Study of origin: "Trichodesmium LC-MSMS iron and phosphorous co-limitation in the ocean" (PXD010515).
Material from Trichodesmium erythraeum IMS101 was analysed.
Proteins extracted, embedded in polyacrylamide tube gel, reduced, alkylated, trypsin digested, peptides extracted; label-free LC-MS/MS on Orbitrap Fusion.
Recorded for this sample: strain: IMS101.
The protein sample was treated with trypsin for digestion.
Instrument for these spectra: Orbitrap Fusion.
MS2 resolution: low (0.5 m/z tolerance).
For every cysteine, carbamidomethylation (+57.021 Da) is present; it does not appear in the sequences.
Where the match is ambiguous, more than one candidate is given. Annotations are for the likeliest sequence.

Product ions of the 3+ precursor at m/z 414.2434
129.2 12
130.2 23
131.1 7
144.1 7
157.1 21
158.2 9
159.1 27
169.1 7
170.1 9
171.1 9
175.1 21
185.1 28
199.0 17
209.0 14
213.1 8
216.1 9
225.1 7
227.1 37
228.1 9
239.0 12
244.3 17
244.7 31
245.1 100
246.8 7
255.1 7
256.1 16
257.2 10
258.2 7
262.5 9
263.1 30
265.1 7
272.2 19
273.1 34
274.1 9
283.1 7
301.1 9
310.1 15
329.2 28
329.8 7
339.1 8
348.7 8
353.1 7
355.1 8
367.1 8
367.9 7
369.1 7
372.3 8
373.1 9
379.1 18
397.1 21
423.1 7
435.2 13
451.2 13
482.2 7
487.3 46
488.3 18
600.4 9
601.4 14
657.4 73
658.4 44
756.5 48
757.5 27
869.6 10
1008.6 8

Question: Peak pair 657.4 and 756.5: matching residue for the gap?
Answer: A gap of 99.1 fits valine (V), residue mass 99.1.

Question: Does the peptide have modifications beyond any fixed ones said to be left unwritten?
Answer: None to report.

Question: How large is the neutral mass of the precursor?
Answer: 1239.708 Da, obtained as 3 × (m/z − 1.00728).

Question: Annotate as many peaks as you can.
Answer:
- 157.1: y1-H2O
- 159.1: immonium W
- 175.1: y1
- 244.3: y4 2+
- 255.1: y2-NH3
- 272.2: y2
- 273.1: a2
- 283.1: b2-H2O
- 301.1: b2
- 329.2: y6 2+
- 355.1: b3-NH3
- 379.1: y7 2+
- 435.2: y8 2+
- 487.3: y4
- 488.3: y4 M+1
- 600.4: y5
- 657.4: y6
- 756.5: y7
- 757.5: y7 M+1
- 869.6: y8

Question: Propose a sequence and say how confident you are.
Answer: {"NWAIVGLSKPR": "99%"}